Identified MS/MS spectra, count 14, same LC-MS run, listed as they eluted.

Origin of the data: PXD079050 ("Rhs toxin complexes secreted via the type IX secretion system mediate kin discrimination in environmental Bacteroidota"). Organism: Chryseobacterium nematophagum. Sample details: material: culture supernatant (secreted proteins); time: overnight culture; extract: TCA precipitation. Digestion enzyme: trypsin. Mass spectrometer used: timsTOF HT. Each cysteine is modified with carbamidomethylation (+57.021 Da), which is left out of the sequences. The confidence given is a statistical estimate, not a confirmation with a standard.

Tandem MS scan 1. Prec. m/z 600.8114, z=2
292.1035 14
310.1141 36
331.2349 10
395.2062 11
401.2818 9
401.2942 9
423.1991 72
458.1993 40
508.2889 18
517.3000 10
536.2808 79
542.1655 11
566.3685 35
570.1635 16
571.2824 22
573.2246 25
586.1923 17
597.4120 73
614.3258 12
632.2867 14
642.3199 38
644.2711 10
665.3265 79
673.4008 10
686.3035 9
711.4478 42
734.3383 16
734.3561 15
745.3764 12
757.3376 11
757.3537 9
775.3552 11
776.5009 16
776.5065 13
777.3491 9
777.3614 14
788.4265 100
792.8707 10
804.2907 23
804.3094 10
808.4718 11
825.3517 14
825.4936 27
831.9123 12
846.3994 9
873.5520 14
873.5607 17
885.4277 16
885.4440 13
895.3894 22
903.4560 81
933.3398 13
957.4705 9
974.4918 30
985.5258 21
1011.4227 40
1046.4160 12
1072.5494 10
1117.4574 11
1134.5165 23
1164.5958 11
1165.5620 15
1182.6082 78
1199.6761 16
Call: QSCNNPVLLR
Est. probability: 0.90
Not ruled out: none
Chemical formula: C49H85N17O16S; Share of listed intensity explained: 14%; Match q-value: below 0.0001; Protein match: prolyl oligopeptidase (D1632_01215, A0A3M7LGG9); Order taken from the database: P6-V7, L8-R10
Annotated peaks: 401.2818 -> y3, 597.4120 -> y5, 711.4478 -> y6, 825.4936 -> y7, 985.5258 -> y8, 1072.5494 -> y9, 808.4718 -> y7-NH3, 586.1923 -> b5-H2O

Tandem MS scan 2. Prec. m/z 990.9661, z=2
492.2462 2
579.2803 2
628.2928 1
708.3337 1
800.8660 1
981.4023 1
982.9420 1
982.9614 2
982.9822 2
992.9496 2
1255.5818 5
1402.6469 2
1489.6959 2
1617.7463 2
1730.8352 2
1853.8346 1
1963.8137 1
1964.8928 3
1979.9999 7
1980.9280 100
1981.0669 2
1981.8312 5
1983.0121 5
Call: SYIQSFPNQGHTMNASAK
Est. probability: 0.90
Not ruled out: none
Chemical formula: C85H129N25O28S; Share of listed intensity explained: 79%; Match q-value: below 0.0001; Protein match: Alpha/beta hydrolase (D1632_03905, A0A3M7LG72); Order taken from the database: S1-Y2, P7-K18
Annotated peaks: 1255.5818 -> y12, 628.2928 -> y12++, 1402.6469 -> y13, 1489.6959 -> y14, 1617.7463 -> y15, 1730.8352 -> y16, 492.2462 -> b4, 579.2803 -> b5, 800.8660 -> y15-NH3++, 708.3337 -> b6-H2O, 1980.9280 -> precursor

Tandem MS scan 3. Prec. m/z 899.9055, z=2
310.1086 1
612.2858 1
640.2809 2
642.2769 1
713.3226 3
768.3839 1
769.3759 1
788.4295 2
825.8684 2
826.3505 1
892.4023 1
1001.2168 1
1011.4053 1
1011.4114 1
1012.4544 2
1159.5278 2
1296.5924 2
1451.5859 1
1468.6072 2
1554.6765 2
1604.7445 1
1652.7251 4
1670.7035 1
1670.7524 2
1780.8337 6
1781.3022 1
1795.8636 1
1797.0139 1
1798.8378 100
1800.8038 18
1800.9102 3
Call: LMEEHFNESYAETAK
Est. probability: 0.90
Not ruled out: none
Chemical formula: C78H115N19O28S; Share of listed intensity explained: 9%; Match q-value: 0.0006; Order taken from the database: L1-M2, N7-E8, S9-K15
Annotated peaks: 769.3759 -> y7, 1012.4544 -> y9, 1159.5278 -> y10, 1296.5924 -> y11, 713.3226 -> y12++, 1554.6765 -> y13, 640.2809 -> b5, 612.2858 -> a5

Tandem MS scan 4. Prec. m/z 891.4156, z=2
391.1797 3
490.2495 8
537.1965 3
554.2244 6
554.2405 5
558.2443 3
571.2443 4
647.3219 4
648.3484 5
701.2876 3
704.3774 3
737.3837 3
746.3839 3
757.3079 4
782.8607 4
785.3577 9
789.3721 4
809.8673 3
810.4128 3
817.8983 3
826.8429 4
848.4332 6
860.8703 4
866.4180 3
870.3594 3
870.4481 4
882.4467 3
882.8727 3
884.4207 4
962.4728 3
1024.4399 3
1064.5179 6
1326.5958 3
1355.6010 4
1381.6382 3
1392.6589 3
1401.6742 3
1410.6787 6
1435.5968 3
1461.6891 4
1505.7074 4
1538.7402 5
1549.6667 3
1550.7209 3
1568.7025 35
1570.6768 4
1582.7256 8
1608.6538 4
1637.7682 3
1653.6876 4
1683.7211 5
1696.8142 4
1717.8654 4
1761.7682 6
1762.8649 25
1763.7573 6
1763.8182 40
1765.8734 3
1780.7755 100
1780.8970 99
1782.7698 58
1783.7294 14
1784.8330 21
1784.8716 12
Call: QAQQDFSEGSTIVEDK
Est. probability: 0.90
Not ruled out: none
Chemical formula: C74H116N20O31; Share of listed intensity explained: 9%; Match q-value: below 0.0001; Protein match: Glutamine cyclotransferase (D1632_08895, A0A3M7LBY2); Order taken from the database: Q1-A2, S7-E8, G9-S10, T11-I12, E14-K16
Annotated peaks: 391.1797 -> y3, 490.2495 -> y4, 704.3774 -> y6, 848.4332 -> y8, 1064.5179 -> y10, 1326.5958 -> y12, 1582.7256 -> y14, 571.2443 -> b5, 782.8607 -> y14-H2O++, 554.2244 -> b5-NH3, 701.2876 -> b6-NH3

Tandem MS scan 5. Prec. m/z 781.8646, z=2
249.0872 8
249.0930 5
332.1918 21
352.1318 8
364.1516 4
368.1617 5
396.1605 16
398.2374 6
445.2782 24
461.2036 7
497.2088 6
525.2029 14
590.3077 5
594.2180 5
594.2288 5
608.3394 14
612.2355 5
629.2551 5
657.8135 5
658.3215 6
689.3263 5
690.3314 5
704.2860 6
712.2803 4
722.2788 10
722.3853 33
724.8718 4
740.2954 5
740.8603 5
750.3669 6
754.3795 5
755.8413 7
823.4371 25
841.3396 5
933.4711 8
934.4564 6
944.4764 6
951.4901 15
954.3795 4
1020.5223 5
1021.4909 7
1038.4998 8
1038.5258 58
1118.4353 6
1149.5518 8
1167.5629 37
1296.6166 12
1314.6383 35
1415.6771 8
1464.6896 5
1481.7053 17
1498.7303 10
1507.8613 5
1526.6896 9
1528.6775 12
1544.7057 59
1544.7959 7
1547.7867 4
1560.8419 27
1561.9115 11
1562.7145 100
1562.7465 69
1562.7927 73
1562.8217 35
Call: M[+15.9949]TFESQTNYLNAK
Est. probability: 0.99
Not ruled out: none
Chemical formula: C67H103N17O24S; Share of listed intensity explained: 54%; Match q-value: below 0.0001; Order taken from the database: N11-K13
Annotated peaks: 332.1918 -> y3, 445.2782 -> y4, 608.3394 -> y5, 722.3853 -> y6, 823.4371 -> y7, 951.4901 -> y8, 1038.5258 -> y9, 1167.5629 -> y10, 1314.6383 -> y11, 657.8135 -> y11++, 1415.6771 -> y12, 249.0930 -> b2, 396.1605 -> b3, 525.2029 -> b4, 612.2355 -> b5, 740.2954 -> b6, 841.3396 -> b7, 1118.4353 -> b9, 933.4711 -> y8-H2O, 934.4564 -> y8-NH3, 1020.5223 -> y9-H2O, 1021.4909 -> y9-NH3, 1149.5518 -> y10-H2O, 1296.6166 -> y11-H2O, 461.2036 -> b4-CH4SO, 594.2180 -> b5-H2O, 722.2788 -> b6-H2O, 368.1617 -> a3, 497.2088 -> a4, 1562.7145 -> precursor, 364.1516 -> FES internal, 658.3215 -> y11++ iso1

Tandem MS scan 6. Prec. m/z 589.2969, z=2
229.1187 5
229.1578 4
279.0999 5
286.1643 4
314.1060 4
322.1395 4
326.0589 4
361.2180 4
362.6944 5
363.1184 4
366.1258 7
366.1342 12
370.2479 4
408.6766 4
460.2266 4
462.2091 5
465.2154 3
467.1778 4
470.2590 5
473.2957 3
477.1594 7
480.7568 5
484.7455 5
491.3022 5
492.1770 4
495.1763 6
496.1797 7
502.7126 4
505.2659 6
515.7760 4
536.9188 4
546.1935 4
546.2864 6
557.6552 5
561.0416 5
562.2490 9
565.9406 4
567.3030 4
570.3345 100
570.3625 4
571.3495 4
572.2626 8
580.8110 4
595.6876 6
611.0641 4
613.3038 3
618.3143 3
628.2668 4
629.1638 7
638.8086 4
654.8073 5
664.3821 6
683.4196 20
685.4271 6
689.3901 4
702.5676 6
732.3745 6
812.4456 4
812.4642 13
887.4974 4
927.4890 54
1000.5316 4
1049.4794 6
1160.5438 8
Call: SYDELPLNAR
Est. probability: 0.90
Not ruled out: none
Chemical formula: C51H80N14O18; Share of listed intensity explained: 44%; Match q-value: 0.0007; Protein match: Adenylosuccinate synthetase (purA, A0A3M7L9B8); Order taken from the database: S1-Y2, P6-R10
Annotated peaks: 570.3345 -> y5, 683.4196 -> y6, 812.4642 -> y7, 927.4890 -> y8, 366.1258 -> b3, 495.1763 -> b4, 477.1594 -> b4-H2O, 467.1778 -> a4, 279.0999 -> YD internal

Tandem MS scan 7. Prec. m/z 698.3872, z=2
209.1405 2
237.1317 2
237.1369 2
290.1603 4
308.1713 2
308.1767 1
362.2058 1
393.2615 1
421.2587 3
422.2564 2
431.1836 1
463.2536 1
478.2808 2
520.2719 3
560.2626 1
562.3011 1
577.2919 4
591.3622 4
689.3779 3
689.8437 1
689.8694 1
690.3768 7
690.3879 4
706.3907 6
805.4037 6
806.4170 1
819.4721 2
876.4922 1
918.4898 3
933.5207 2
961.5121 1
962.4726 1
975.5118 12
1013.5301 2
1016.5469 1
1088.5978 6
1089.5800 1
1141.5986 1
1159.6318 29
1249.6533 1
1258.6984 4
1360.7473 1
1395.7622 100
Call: HVALGIDIGGTNTK
Est. probability: 0.99
Not ruled out: none
Chemical formula: C60H102N18O20; Share of listed intensity explained: 91%; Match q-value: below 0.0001; Order taken from the database: N12-T13
Annotated peaks: 362.2058 -> y3, 463.2536 -> y4, 520.2719 -> y5, 577.2919 -> y6, 690.3768 -> y7, 805.4037 -> y8, 918.4898 -> y9, 975.5118 -> y10, 1088.5978 -> y11, 1159.6318 -> y12, 1258.6984 -> y13, 237.1369 -> b2, 308.1713 -> b3, 421.2587 -> b4, 478.2808 -> b5, 591.3622 -> b6, 706.3907 -> b7, 819.4721 -> b8, 876.4922 -> b9, 933.5207 -> b10, 1249.6533 -> b13, 560.2626 -> y6-NH3, 290.1603 -> b3-H2O, 1016.5469 -> b11-H2O, 209.1405 -> a2, 393.2615 -> a4, 689.3779 -> precursor-H2O++, 689.8694 -> precursor-NH3++, 1395.7622 -> precursor

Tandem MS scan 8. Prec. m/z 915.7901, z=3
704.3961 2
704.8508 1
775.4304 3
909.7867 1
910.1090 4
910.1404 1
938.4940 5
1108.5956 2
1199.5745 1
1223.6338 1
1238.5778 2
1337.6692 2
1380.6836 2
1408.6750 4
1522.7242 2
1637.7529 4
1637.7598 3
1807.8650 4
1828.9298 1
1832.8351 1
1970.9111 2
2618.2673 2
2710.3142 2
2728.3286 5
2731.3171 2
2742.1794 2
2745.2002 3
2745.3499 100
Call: KMNVDKETYEGLNDGLYANLQTTK
Est. probability: 0.90
Not ruled out: none
Chemical formula: C118H189N31O42S; Share of listed intensity explained: 86%; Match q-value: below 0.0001; Order taken from the database: K1-E10, G11-L12, G15-L16, N19-K24
Annotated peaks: 704.3961 -> y6, 775.4304 -> y7, 938.4940 -> y8, 1108.5956 -> y10, 1223.6338 -> y11, 1337.6692 -> y12, 1238.5778 -> b10, 1408.6750 -> b12, 704.8508 -> b12++, 1522.7242 -> b13, 1637.7529 -> b14, 1807.8650 -> b16, 1970.9111 -> b17, 1380.6836 -> a12, 909.7867 -> precursor-H2O+++, 910.1090 -> precursor-NH3+++, 2745.3499 -> precursor

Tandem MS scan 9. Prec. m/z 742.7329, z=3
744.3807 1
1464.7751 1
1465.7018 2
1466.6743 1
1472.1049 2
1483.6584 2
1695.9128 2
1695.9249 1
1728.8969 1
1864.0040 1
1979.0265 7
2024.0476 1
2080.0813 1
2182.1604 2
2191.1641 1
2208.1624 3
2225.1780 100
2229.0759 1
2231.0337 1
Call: RLIDELQLVRDENTPADTK
Est. probability: 0.90
Not ruled out: none
Chemical formula: C94H160N28O34; Share of listed intensity explained: 10%; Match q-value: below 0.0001; Order taken from the database: R1-D4, E5-T14, P15-A16
Annotated peaks: 1728.8969 -> y15, 1695.9128 -> b14, 1864.0040 -> b16, 1979.0265 -> b17, 2080.0813 -> b18

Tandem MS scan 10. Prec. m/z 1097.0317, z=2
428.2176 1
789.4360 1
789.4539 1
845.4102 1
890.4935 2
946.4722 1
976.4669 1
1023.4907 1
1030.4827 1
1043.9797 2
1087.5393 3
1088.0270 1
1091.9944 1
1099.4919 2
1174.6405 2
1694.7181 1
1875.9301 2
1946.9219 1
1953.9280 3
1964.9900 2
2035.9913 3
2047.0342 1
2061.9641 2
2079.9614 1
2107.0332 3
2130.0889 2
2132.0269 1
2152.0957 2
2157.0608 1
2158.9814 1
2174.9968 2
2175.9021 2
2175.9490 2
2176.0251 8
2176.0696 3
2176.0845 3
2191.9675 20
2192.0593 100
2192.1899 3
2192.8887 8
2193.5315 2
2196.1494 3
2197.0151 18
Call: LQM[+15.9949]GGSDQWGNITTGTELIR
Est. probability: 0.90
Not ruled out: none
Chemical formula: C92H149N27O33S; Share of listed intensity explained: 5%; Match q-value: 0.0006; Protein match: Tyrosine--tRNA ligase (tyrS, A0A3M7L9R5); Order taken from the database: M3-W9, G10-I12, T14-R20
Annotated peaks: 789.4539 -> y7, 890.4935 -> y8, 1174.6405 -> y11, 976.4669 -> y18++, 2079.9614 -> y19, 2061.9641 -> y19-H2O, 1088.0270 -> precursor-H2O++

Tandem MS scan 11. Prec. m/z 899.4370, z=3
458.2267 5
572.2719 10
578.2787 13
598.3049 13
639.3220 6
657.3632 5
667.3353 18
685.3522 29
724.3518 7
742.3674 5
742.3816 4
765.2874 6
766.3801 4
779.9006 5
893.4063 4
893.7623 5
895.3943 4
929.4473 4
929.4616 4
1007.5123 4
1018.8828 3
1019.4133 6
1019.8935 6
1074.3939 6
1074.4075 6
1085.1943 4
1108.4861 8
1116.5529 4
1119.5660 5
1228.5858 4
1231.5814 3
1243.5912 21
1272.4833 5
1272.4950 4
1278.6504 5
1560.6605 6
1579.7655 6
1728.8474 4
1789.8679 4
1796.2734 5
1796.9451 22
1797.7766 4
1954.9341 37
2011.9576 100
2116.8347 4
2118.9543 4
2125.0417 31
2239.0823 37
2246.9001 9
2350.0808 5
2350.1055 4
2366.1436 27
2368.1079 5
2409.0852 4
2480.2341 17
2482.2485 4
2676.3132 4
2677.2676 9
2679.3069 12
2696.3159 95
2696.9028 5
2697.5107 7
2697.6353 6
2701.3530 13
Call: SELQNLGPEGDLSIPDFRDQFYR
Est. probability: 0.90
Not ruled out: none
Chemical formula: C119H178N32O40; Share of listed intensity explained: 55%; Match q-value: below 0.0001; Order taken from the database: S1-E2, L3-Q4, G10-I14, P15-R23
Annotated peaks: 1243.5912 -> y9, 1728.8474 -> y14, 929.4473 -> y15++, 1954.9341 -> y16, 2011.9576 -> y17, 2125.0417 -> y18, 2239.0823 -> y19, 2480.2341 -> y21, 458.2267 -> b4, 572.2719 -> b5, 685.3522 -> b6, 742.3674 -> b7, 2350.1055 -> y20-NH3, 657.3632 -> a6, 893.7623 -> precursor-NH3+++, 2696.3159 -> precursor

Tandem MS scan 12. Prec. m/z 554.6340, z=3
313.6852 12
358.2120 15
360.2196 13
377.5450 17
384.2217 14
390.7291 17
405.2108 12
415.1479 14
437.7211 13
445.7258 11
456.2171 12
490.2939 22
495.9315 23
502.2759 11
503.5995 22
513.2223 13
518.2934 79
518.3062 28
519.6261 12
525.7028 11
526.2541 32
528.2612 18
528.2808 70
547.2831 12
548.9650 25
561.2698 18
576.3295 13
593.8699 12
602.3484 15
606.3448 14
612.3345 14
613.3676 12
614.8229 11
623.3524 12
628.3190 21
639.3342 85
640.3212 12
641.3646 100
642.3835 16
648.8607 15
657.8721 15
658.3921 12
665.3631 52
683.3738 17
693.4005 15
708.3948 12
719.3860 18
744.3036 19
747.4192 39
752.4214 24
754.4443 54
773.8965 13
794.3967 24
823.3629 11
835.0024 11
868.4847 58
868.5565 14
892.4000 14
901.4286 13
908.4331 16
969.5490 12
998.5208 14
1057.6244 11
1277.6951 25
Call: RIEELLNEFLETR
Est. probability: 0.99
Not ruled out: none
Chemical formula: C73H120N20O24; Share of listed intensity explained: 37%; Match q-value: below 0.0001; Protein match: Ribosome maturation factor RimP (rimP, A0A3M7LED1); Order taken from the database: R1-E4, E11-R13
Annotated peaks: 405.2108 -> y3, 518.2934 -> y4, 665.3631 -> y5, 794.3967 -> y6, 908.4331 -> y7, 528.2808 -> b4, 641.3646 -> b5, 754.4443 -> b6, 868.4847 -> b7, 445.7258 -> y7-H2O++, 623.3524 -> b5-H2O, 613.3676 -> a5, 548.9650 -> precursor-NH3+++

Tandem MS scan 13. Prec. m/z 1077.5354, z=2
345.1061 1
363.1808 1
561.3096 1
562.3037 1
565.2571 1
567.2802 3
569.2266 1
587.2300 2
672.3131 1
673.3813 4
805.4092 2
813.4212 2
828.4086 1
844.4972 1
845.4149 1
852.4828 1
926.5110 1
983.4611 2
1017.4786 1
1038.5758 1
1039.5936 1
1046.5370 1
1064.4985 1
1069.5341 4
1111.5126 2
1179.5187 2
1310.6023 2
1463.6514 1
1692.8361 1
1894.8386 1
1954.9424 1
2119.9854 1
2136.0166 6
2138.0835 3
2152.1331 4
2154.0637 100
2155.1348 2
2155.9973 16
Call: LGYGAVIGLMDGQTNVMAGMR
Est. probability: 0.90
Not ruled out: none
Chemical formula: C91H152N26O28S3; Share of listed intensity explained: 62%; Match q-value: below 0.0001; Protein match: ATP-dependent 6-phosphofructokinase (pfkA, A0A3M7L7P1); Order taken from the database: L1-A5, I7-L9, G12-V16, M17-A18, G19-R21
Annotated peaks: 363.1808 -> y3, 565.2571 -> y5, 1064.4985 -> y10, 1179.5187 -> y11, 1692.8361 -> y16, 561.3096 -> b6, 844.4972 -> b9, 1463.6514 -> y14-NH3, 983.4611 -> y19-H2O++, 2154.0637 -> precursor

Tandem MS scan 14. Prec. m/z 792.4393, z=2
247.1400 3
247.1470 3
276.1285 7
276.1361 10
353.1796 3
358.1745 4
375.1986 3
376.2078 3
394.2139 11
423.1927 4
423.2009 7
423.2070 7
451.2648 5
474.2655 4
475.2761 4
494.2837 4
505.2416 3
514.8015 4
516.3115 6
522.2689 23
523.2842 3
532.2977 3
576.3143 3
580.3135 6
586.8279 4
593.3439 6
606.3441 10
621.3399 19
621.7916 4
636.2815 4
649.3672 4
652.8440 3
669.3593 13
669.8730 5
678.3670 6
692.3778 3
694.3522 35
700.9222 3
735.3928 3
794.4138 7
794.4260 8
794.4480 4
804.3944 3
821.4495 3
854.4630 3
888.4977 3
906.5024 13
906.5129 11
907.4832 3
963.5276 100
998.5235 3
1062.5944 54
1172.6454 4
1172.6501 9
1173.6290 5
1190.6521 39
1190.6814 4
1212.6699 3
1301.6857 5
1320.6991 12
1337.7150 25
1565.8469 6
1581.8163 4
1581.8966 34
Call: VFFQVGLVNEYLR
Est. probability: 0.99
Not ruled out: none
Chemical formula: C76H114N18O19; Share of listed intensity explained: 67%; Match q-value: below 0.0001; Order taken from the database: V1-F2, L7-V8, Y11-R13
Annotated peaks: 451.2648 -> y3, 580.3135 -> y4, 694.3522 -> y5, 906.5024 -> y7, 963.5276 -> y8, 1062.5944 -> y9, 1190.6521 -> y10, 1337.7150 -> y11, 669.3593 -> y11++, 247.1470 -> b2, 394.2139 -> b3, 522.2689 -> b4, 621.3399 -> b5, 678.3670 -> b6, 888.4977 -> y7-H2O, 523.2842 -> y9-NH3++, 1172.6454 -> y10-H2O, 1173.6290 -> y10-NH3, 586.8279 -> y10-H2O++, 1320.6991 -> y11-NH3, 376.2078 -> b3-H2O, 505.2416 -> b4-NH3, 593.3439 -> a5, 276.1361 -> FQ internal, 423.2009 -> FFQ internal